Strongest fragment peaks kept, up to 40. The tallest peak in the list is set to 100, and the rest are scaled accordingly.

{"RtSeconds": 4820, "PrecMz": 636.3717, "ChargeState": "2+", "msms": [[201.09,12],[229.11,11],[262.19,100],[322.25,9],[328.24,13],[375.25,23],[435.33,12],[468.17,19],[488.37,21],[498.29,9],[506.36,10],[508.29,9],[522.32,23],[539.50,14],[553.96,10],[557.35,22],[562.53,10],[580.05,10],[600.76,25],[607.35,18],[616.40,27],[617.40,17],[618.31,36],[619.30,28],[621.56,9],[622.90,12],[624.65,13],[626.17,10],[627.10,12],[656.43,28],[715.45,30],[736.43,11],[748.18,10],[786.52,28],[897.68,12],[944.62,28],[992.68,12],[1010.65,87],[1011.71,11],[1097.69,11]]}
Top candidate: DIVSAAVQLLSR, 0.99
Theoretical neutral mass: 1270.7245 Da | Precursor error: +3.4 ppm | Cleavages seen: 9 of 11 | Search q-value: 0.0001 | Taxon: Trypanosoma brucei | Observed mass: 1270.729 Da | Residues whose order the peaks leave open: D1-I2, S4-A5
Fragment annotation:
262.19  y_2
375.25  y_3
488.37  y_4
616.40  y_5
715.45  y_6
786.52  y_7
944.62  y_9
522.32  y_10^2+
229.11  b_2
328.24  b_3
557.35  b_6
656.43  b_7
897.68  b_9
1010.65  b_10
1097.69  b_11
992.68  b_10-H2O
201.09  a_2
1011.71  b_10 13C

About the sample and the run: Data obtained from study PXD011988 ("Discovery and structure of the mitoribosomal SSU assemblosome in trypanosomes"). This one is from Trypanosoma brucei brucei TREU927. Sample conditions: strain: TREU927; material: affinity-purified mitoribosomal small subunit assembly intermediate. Digested with trypsin. The mass spectrometer used for acquisition was LTQ Orbitrap Elite. Fragments were measured at unit resolution, so match them within 0.5 m/z.